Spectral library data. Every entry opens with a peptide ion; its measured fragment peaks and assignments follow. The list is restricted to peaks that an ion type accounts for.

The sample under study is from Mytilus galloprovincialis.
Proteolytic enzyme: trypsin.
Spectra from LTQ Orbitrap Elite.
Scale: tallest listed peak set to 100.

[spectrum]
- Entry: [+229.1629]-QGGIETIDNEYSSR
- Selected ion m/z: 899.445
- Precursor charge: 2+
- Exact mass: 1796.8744
136.076  11% = immonium Y; 158.092  8% = y1-NH3; 175.119  17% = y1;
230.077  5% = DN internal; 230.170  46% = whole tag; 244.093  5% = NE internal;
245.124  7% = y2-NH3; 262.151  5% = y2; 330.234  19% = a1;
332.158  6% = y3-NH3; 349.184  6% = y3; 358.229  24% = b1;
359.120  6% = DNE internal; 415.251  7% = b2; 472.271  15% = b3;
495.222  5% = y4-NH3; 512.246  20% = y4; 557.360  11% = a4;
585.356  12% = b4; 686.407  5% = a5; 714.398  36% = b5;
738.306  8% = y6-NH3; 755.332  100% = y6; 797.434  7% = b6-H2O;
815.445  32% = b6; 870.359  11% = y7; 928.529  10% = b7;
983.444  8% = y8; 1026.532  5% = b8-NH3; 1043.555  35% = b8;
1084.494  15% = y9; 1157.599  11% = b9; 1213.532  17% = y10;
1258.646  10% = a10; 1286.635  16% = b10; 1326.614  9% = y11;
1383.631  11% = y12; 1440.660  63% = y13
Assignment confidence: very high

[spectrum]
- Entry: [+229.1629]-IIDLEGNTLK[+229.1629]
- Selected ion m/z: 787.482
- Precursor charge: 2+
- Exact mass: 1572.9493
230.170  100% = whole tag; 315.259  35% = a1; 343.254  47% = b1;
376.275  24% = y1; 428.344  3% = a2; 456.338  14% = b2;
489.359  14% = y2; 571.365  66% = b3; 590.405  10% = y3;
684.449  17% = b4; 704.447  8% = y4; 761.470  29% = y5;
813.492  18% = b5; 870.509  9% = b6; 890.513  18% = y6;
956.557  6% = a7; 984.555  29% = b7; 1003.595  32% = y7;
1057.603  6% = a8; 1085.596  17% = b8; 1118.623  22% = y8;
1198.678  8% = b9; 1231.711  21% = y9
Assignment confidence: very high